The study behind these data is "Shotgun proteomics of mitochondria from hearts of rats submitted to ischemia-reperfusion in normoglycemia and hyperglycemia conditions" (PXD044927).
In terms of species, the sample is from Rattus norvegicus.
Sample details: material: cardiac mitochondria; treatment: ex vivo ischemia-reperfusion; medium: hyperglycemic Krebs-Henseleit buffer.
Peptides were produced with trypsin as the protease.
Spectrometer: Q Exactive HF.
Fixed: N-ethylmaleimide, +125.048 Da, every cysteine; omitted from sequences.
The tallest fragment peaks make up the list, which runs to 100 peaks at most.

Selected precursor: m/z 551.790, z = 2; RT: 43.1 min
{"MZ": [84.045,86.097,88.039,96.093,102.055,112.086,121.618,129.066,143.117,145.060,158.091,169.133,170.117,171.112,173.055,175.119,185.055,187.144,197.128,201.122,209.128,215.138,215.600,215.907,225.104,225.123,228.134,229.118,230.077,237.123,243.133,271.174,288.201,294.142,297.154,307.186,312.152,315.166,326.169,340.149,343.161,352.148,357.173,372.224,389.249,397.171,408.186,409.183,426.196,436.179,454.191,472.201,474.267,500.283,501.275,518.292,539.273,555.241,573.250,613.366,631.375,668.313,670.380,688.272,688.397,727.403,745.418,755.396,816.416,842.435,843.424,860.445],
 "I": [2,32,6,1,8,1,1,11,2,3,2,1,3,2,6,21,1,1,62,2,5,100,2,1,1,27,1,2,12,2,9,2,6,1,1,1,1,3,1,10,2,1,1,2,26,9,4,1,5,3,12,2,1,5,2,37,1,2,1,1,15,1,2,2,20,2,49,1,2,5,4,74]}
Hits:
1. EIDGGLETIR [0.99]
Elemental formula: C46H79N13O18; Monoisotopic mass: 1101.5666 Da; Bonds covered: 8 of 9; Neutral mass: 1101.565 Da; Order not fixed by the main ion series: E1-I2
What each peak is:
84.05,immonium E-H2O
86.10,immonium L/I
88.04,immonium D
102.06,a1
112.09,immonium R-NH3
143.12,internal GL-CO
145.06,internal DG-CO
158.09,y1-NH3
171.11,internal GL
173.06,internal DG
175.12,y1
201.12,internal ID-CO
215.14,a2
225.12,b2-H2O
228.13,internal GGL
229.12,internal ID
230.08,internal DGG
243.13,b2
271.17,y2-NH3
288.20,y2
307.19,y5-H2O^2
340.15,b3-H2O
343.16,internal IDGG
357.17,internal GGLE
372.22,y3-NH3
389.25,y3
397.17,b4-H2O
454.19,b5-H2O
472.20,b5
500.28,y4-H2O
518.29,y4
613.37,y5-H2O
631.38,y5
670.38,y6-H2O
688.40,y6
727.40,y7-H2O
745.42,y7
842.44,y8-H2O
843.42,y8-NH3
860.45,y8